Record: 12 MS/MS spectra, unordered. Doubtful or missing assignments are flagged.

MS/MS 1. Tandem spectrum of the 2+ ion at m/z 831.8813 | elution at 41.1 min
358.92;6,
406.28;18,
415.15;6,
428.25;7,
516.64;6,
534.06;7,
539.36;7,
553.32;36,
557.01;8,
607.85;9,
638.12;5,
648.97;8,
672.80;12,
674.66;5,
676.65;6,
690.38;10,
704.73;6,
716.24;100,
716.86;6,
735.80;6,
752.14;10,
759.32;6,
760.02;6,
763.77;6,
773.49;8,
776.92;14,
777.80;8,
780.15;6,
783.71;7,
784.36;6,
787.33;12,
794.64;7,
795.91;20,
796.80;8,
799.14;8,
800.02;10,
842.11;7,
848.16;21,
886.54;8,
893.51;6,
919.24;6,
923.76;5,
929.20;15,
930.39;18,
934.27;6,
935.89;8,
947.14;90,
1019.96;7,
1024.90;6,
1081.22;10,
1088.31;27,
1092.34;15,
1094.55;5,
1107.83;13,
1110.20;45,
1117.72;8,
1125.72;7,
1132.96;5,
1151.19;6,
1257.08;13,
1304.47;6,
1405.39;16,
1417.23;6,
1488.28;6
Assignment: (+57.02)-SLTSEDSAVYFC(+57.02)AR [0.90]
Mods: carbamidomethylation on the N-terminus and carbamidomethylation on C12
Order not shown by the fragments: S1-L2, S4-E5, C12-A13
Labelled peaks: 716.24 -> y5 | 947.14 -> b9 | 1110.20 -> b10 | 553.32 -> y4 | 1088.31 -> y9 | 848.16 -> b8 | 406.28 -> y3 | 1405.39 -> y12 | 929.20 -> b9-H2O | 1092.34 -> b10-H2O | 776.92 -> b7 | 690.38 -> b6 | 886.54 -> y7 | 777.80 -> b7 isotope | 557.01 -> b5-H2O | 428.25 -> b4-H2O | 919.24 -> a9 | 1304.47 -> y11 | 358.92 -> b3 | 1488.28 -> b13

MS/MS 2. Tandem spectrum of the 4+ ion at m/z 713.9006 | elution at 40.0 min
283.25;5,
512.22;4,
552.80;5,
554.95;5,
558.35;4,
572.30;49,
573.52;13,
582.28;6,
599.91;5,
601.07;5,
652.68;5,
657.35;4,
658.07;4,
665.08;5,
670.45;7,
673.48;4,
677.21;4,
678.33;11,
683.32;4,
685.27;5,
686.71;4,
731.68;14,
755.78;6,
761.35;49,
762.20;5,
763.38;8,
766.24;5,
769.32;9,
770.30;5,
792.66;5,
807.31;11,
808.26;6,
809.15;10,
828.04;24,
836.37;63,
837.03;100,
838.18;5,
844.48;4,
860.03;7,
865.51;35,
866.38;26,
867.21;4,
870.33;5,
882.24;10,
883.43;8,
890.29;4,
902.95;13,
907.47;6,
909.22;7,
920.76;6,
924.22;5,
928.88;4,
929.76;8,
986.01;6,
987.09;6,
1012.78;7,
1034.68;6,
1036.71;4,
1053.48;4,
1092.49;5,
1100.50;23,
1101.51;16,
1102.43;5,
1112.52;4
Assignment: (+57.02)-AENGKLVINGKPITIFQERDPTNIK [0.60] / AE(+57.02)NGKLVINGKPITIFQERDPTNIK [0.10]
Labelled peaks (first sequence): 836.37 -> y14 2+ | 572.30 -> y5 | 761.35 -> b20 3+ | 828.04 -> y22 3+ or y14-NH3 2+ | 1100.50 -> y9 | 1101.51 -> y9 isotope | 731.68 -> y12 2+ | 902.95 -> b24 3+ or y24-H2O 3+ | 809.15 -> y21 3+ | 769.32 -> b7 | 986.01 -> y17 2+ | 770.30 -> b7 isotope | 1053.48 -> b10

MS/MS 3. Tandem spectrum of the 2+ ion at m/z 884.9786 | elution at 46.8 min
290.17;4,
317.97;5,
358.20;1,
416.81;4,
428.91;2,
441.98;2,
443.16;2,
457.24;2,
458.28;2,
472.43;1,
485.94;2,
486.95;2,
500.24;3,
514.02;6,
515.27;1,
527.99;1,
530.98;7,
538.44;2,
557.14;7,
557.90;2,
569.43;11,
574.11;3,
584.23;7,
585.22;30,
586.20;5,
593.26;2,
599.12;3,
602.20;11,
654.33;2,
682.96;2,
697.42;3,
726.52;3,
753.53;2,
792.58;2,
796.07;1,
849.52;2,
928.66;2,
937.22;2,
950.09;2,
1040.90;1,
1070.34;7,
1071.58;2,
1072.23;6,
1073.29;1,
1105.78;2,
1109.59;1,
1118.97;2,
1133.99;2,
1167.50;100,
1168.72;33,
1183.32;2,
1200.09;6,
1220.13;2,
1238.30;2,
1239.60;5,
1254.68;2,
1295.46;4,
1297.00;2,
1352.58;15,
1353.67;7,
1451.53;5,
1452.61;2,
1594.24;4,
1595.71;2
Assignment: (+57.02)-LFVGGAPPEFQPSPLR [0.65]
Labelled peaks: 1167.50 -> y10 | 585.22 -> b6-NH3 | 1352.58 -> y13 | 602.20 -> b6 | 569.43 -> y5 | 1353.67 -> y13 isotope | 1070.34 -> y9 | 530.98 -> b5 | 1072.23 -> b10 | 317.97 -> b2 | 1451.53 -> y14 | 586.20 -> b6-NH3 isotope | 290.17 -> a2 | 1295.46 -> y12 | 574.11 -> a6 | 697.42 -> y6 | 1452.61 -> y14 isotope | 1073.29 -> b10 isotope

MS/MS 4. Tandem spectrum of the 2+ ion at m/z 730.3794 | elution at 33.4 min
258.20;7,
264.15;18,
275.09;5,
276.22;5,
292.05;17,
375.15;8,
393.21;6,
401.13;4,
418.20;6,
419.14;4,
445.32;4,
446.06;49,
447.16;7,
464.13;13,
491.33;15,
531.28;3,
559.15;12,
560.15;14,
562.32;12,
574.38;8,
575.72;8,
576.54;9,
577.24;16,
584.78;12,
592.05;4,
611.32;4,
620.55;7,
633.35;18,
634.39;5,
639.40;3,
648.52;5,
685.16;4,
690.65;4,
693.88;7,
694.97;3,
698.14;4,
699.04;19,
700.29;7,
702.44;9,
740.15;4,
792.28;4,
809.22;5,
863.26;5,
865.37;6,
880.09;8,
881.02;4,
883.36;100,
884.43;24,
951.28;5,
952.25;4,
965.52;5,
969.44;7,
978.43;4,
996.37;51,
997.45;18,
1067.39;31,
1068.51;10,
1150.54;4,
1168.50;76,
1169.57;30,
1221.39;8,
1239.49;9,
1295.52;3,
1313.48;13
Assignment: (+57.02)-YATALYSAASKEK [0.85]
Mods: carbamidomethylation on the N-terminus
Protein: ATP synthase peripheral stalk subunit OSCP, mitochondrial (Atp5po, Q9DB20)
Species: Mus musculus
Order not shown by the fragments: S10-K11
Labelled peaks: 883.36 -> y8 | 1168.50 -> y11 | 996.37 -> y9 | 446.06 -> b4-H2O | 1067.39 -> y10 | 1169.57 -> y11 isotope | 884.43 -> y8 isotope | 264.15 -> a2 | 633.35 -> y6 | 997.45 -> y9 isotope | 292.05 -> b2 | 577.24 -> b5 | 491.33 -> y4 | 560.15 -> b5-NH3 | 464.13 -> b4 | 1313.48 -> b12 | 562.32 -> y5 | 584.78 -> y11 2+ | 559.15 -> b5-H2O | 1068.51 -> y10 isotope | 702.44 -> y7-H2O | 1239.49 -> y12 | 375.15 -> b3-H2O | 447.16 -> b4-H2O isotope | 258.20 -> y2-H2O | 969.44 -> b9 | 865.37 -> y8-H2O | 393.21 -> b3 | 809.22 -> b7-H2O | 276.22 -> y2 | 634.39 -> y6 isotope | 951.28 -> b9-H2O | 978.43 -> y9-H2O | 740.15 -> b6 | 1150.54 -> y11-H2O | 1295.52 -> b12-H2O

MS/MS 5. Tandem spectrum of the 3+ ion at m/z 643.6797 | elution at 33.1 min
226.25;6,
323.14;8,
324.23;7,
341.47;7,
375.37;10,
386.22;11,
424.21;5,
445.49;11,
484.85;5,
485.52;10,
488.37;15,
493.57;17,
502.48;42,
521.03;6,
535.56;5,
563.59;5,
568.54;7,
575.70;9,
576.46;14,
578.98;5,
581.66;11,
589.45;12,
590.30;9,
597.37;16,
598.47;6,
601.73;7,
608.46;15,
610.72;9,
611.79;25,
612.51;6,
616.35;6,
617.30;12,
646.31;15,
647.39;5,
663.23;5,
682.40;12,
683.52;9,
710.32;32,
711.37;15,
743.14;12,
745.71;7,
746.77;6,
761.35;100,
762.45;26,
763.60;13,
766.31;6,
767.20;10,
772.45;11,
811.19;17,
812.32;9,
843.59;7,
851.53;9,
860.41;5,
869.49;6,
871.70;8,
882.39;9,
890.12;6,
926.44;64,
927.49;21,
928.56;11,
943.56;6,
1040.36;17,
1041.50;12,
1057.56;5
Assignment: (+57.02)-TARPNITDNKDGTITVR [0.70]
Labelled peaks: 761.35 -> y7 | 926.44 -> b8 | 502.48 -> y9 2+ | 710.32 -> b6 | 762.45 -> y7 isotope | 927.49 -> b8 isotope | 1040.36 -> b9 | 811.19 -> b7 | 597.37 -> b5 | 488.37 -> y4 | 711.37 -> b6 isotope | 646.31 -> y6 | 589.45 -> y5 | 1041.50 -> b9 isotope | 445.49 -> y8 2+ | 772.45 -> y14 2+ | 386.22 -> b3 | 375.37 -> y3 | 610.72 -> y11 2+ | 812.32 -> b7 isotope | 575.70 -> b10-H2O 2+ | 521.03 -> b9 2+ | 598.47 -> b5 isotope | 647.39 -> y6 isotope

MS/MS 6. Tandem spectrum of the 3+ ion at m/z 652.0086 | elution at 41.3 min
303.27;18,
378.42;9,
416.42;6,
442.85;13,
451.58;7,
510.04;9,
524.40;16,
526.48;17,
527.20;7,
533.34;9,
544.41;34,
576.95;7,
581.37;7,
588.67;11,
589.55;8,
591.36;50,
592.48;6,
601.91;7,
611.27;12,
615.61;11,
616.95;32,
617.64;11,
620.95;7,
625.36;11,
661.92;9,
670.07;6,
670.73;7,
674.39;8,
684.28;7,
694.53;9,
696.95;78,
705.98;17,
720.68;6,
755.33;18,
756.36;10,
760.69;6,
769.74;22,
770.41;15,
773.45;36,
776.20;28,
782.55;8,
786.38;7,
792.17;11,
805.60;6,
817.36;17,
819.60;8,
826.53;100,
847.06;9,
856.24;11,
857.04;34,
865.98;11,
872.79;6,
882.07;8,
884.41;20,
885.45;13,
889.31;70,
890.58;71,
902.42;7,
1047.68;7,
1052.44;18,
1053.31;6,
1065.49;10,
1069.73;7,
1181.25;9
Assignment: (+57.02)-DAKIYQIYEGTAQIQR [0.40] / D(+57.02)AKIYQIYEGTAQIQR [0.10] / DAK(+57.02)IYQIYEGTAQIQR [0.05]
Labelled peaks (first sequence): 826.53 -> b14 2+ | 696.95 -> b12-H2O 2+ | 890.58 -> b15 2+ | 889.31 -> b7 | 591.36 -> b9 2+ | 773.45 -> y7 | 544.41 -> y4 | 776.20 -> b6 | 769.74 -> b13 2+ | 1052.44 -> b8 | 303.27 -> y2 | 755.33 -> y7-H2O | 817.36 -> b14-H2O 2+ | 705.98 -> b12 2+ | 524.40 -> y9-H2O 2+ | 442.85 -> y8-H2O 2+ | 792.17 -> y13 2+ | 856.24 -> y14 2+ | 1065.49 -> y9 | 756.36 -> y7-H2O isotope | 847.06 -> y14-H2O 2+ | 533.34 -> y9 2+ | 451.58 -> y8 2+ | 902.42 -> y8 | 416.42 -> y3 | 1053.31 -> b8 isotope

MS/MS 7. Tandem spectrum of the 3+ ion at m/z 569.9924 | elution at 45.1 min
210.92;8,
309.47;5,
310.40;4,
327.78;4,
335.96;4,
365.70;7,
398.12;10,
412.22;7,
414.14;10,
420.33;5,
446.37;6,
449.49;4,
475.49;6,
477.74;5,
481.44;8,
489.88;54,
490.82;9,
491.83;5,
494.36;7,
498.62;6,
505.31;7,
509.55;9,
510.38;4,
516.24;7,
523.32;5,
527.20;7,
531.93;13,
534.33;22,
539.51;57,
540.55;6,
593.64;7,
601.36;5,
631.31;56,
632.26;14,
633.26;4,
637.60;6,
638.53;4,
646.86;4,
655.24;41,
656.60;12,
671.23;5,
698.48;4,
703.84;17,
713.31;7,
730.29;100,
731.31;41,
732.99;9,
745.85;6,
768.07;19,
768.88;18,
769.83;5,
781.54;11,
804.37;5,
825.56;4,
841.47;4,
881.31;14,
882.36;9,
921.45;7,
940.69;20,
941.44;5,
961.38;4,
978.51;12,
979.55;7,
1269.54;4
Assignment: RLVFDVPLLNEH(+57.02)AK [0.75]
Labelled peaks: 730.29 -> b6 | 539.51 -> y9 2+ | 631.31 -> b5 | 489.88 -> y8 2+ | 731.31 -> b6 isotope | 655.24 -> y5 | 940.69 -> b8 | 881.31 -> y7 | 632.26 -> b5 isotope | 978.51 -> y8 | 781.54 -> b13 2+ | 414.14 -> b7 2+ | 398.12 -> y10 3+ | 882.36 -> y7 isotope | 412.22 -> y3 | 713.31 -> b6-NH3 | 365.70 -> b6 2+ | 979.55 -> y8 isotope | 516.24 -> b4 | 527.20 -> b9 2+ | 745.85 -> b12 2+

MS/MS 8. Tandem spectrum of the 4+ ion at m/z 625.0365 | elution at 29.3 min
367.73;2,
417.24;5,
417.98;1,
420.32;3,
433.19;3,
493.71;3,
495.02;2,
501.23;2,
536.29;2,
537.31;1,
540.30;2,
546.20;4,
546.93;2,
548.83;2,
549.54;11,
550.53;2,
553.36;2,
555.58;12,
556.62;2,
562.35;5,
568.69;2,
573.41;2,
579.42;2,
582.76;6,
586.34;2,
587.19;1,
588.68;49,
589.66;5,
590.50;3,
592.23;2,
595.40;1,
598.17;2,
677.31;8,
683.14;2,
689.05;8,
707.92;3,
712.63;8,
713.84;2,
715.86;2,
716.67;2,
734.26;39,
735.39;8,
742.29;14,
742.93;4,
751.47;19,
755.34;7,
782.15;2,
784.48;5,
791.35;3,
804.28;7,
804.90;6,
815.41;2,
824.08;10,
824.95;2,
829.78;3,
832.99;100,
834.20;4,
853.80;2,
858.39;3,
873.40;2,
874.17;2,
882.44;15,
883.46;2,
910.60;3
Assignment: (+57.02)-HQGVM(+15.99)VGMGQKDC(+57.02)YVGDEAQSK [0.20] / H(+57.02)QGVM(+15.99)VGMGQKDC(+57.02)YVGDEAQSK [0.10] / (+57.02)-HQGVMVGM(+15.99)GQKDC(+57.02)YVGDEAQSK [0.05]
Labelled peaks (first sequence): 832.99 -> b14 2+ | 588.68 -> b15 3+ | 734.26 -> y7 | 751.47 -> b13 2+ | 882.44 -> b15 2+ | 742.29 -> b13-H2O 2+ | 555.58 -> b14 3+ | 549.54 -> b10 2+ or b14-H2O 3+ | 824.08 -> b14-H2O 2+ | 735.39 -> y7 isotope | 677.31 -> y6 | 562.35 -> y5 | 858.39 -> y15 2+ | 433.19 -> y4

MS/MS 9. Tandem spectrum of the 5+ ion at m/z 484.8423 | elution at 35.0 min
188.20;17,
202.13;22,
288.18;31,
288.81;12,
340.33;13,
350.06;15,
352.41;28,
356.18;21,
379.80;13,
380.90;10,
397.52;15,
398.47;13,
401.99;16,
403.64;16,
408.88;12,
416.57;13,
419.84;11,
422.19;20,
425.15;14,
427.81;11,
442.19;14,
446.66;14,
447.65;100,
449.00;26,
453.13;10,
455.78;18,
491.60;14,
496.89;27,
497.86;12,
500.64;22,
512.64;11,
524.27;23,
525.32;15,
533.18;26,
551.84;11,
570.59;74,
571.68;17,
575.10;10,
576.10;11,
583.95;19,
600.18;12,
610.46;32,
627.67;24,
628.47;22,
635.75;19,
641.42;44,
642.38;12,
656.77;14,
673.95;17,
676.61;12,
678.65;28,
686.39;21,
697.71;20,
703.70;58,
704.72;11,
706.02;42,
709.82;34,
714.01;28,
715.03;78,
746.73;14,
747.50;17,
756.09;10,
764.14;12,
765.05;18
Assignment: (+57.02)-HAHGDQYKATDFVVDRAGTFK [0.60] / HAH(+57.02)GDQYKATDFVVDRAGTFK [0.05] / H(+57.02)AHGDQYKATDFVVDRAGTFK [0.05]
Labelled peaks (first sequence): 715.03 -> b12 2+ | 570.59 -> y10 2+ | 641.42 -> b11 2+ | 706.02 -> b12-H2O 2+ | 709.82 -> b19 3+ | 288.18 -> b5 2+ | 678.65 -> y12 2+ | 714.01 -> y13 2+ | 583.95 -> b10 2+ | 442.19 -> b4-H2O | 575.10 -> b5 or b10-H2O 2+

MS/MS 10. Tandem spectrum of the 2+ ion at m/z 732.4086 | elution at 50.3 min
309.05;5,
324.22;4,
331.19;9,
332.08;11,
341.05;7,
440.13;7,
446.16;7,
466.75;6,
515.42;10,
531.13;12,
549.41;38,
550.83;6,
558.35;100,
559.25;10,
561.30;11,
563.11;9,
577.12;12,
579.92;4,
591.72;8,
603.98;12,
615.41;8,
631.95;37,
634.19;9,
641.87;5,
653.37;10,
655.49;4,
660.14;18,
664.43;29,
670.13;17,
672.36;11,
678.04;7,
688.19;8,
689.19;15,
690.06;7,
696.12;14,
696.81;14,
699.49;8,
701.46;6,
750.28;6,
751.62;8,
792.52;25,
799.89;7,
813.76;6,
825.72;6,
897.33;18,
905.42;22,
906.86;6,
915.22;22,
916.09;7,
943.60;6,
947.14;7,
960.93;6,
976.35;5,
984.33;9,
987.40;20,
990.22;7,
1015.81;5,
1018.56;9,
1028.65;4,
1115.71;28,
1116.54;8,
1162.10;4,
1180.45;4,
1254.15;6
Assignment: (+57.02)-SGFPLLKDFVQR [0.65]
Labelled peaks: 558.35 -> y9 2+ | 549.41 -> y4 | 631.95 -> y10 2+ | 664.43 -> y5 | 1115.71 -> y9 | 792.52 -> y6 | 905.42 -> y7 | 672.36 -> b6 | 331.19 -> b3-H2O | 1018.56 -> y8 | 1116.54 -> y9 isotope | 446.16 -> b4

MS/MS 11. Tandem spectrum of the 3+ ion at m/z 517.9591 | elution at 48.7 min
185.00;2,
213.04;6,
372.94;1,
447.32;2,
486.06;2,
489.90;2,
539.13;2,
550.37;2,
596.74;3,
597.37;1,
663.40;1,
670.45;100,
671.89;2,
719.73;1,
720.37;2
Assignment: LVFDVPLLNEH(+57.02)AK [0.35] / LVFDVPLLNE(+57.02)HAK [0.05]
Labelled peaks (first sequence): 670.45 -> y11 2+ | 213.04 -> b2 | 596.74 -> y10 2+ | 539.13 -> y9 2+ | 185.00 -> a2

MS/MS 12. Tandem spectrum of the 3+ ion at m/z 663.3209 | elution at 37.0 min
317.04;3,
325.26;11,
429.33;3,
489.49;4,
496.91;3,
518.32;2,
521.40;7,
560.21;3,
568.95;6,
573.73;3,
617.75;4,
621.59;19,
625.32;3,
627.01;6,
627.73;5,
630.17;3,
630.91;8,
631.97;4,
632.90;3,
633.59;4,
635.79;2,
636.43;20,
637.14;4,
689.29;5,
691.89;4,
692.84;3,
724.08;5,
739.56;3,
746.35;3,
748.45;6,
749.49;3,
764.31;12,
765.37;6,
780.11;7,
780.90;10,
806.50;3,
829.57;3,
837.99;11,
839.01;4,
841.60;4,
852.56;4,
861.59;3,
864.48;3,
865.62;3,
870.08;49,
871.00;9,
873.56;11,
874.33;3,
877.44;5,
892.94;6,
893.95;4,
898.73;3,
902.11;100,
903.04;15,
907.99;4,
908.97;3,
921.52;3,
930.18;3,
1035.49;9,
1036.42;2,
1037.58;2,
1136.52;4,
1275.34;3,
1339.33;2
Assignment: (+57.02)-KGADIM(+15.99)YTGTLDC(+57.02)WRK [0.70] / K(+57.02)GADIM(+15.99)YTGTLDC(+57.02)WRK [0.05]
Labelled peaks (first sequence): 902.11 -> y15 2+ | 764.31 -> y5 | 837.99 -> y13 2+ | 873.56 -> y14 2+ | 325.26 -> y4 2+ | 1035.49 -> y8 | 568.95 -> y9 2+ | 765.37 -> y5 isotope | 689.29 -> b6 | 877.44 -> y6 | 1136.52 -> y9 | 852.56 -> b7 | 921.52 -> b15 2+ | 429.33 -> b4 | 746.35 -> y5-H2O | 1036.42 -> y8 isotope | 518.32 -> y8 2+

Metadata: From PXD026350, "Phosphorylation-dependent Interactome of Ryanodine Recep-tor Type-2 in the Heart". The sample originates from Mus musculus. The sample: material: heart ventricle lysate. Digest: trypsin. MS2 spectra: CID, acquired on LTQ Orbitrap Discovery. Low-resolution MS/MS; allow 0.5 m/z on fragment masses.